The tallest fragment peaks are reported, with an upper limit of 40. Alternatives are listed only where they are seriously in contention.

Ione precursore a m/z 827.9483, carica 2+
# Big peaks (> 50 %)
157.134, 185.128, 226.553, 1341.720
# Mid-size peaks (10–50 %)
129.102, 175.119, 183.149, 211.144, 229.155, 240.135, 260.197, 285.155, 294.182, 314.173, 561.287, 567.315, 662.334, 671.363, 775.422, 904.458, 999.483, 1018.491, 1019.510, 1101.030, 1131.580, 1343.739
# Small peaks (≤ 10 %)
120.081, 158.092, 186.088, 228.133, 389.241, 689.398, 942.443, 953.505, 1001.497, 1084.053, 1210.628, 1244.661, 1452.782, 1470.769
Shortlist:
1. AIEPLLNELTGDEKL | 99%
PTMs: none | Molecular formula: C73H123N17O26 | Calculated mass: 1653.8825 Da | Intensity explained: 62% | Cleavages seen: 11 of 14 | From protein: Chaperonin GroEL (groL, A0ABX5QTC8) | Residues: 423-437 | Organism: Fervidobacterium changbaicum
Peaks accounted for: 260.197: y2; 389.241: y3; 561.287: y5; 662.334: y6; 775.422: y7; 904.458: y8; 1018.491: y9; 1131.580: y10; 1244.661: y11; 1341.720: y12; 671.363: y12^2; 1470.769: y13; 185.128: b2; 314.173: b3; 1001.497: y9-NH3; 1452.782: y13-H2O; 157.134: a2; 183.149: PL-CO internal; 211.144: PL internal; 228.133: LN internal; 567.315: PLLNE internal

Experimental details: Sample species: Fervidobacterium changbaicum. Experimental condition: strain: CBS-1; genome: CP026721. Peptides were produced with trypsin as the protease. The instrument was Orbitrap Exploris 480.